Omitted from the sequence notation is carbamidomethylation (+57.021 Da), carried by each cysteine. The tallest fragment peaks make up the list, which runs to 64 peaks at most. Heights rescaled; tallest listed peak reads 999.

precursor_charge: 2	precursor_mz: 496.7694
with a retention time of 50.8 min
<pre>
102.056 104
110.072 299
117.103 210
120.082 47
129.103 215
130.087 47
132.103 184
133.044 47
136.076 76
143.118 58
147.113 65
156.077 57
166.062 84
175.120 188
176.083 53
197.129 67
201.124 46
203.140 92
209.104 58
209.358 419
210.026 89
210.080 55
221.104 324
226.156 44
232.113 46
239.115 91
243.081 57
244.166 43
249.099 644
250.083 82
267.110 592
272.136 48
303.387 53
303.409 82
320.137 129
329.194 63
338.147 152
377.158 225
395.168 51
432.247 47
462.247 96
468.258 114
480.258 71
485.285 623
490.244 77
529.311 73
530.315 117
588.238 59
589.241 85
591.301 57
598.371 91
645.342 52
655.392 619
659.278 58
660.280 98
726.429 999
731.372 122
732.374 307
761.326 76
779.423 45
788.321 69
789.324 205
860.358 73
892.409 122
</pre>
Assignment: EHAGLPVNR - confident
Modifications: none
Share of listed intensity explained: 54%
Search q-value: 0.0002
Measured neutral mass: 991.524 Da
Matched peaks: y1 (175.120), y4 (485.285), y5 (598.371), y6 (655.392), y7 (726.429), y8^2 (432.247), b2 (267.110), b3 (338.147), b4 (395.168), y2-NH3 (272.136), y4-NH3 (468.258), b2-H2O (249.099), b3-H2O (320.137), b4-H2O (377.158), b5-H2O (490.244), a1 (102.056), a2 (239.115), int. PV (197.129), int. HA (209.104), immonium H (110.072)

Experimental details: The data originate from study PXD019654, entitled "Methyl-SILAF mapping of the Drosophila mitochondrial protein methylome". Species sampled: Drosophila melanogaster. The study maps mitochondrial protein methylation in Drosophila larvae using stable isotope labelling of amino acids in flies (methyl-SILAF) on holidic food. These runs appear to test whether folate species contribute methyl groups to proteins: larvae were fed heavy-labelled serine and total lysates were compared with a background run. The protease here was trypsin. Ion dissociation was performed by HCD.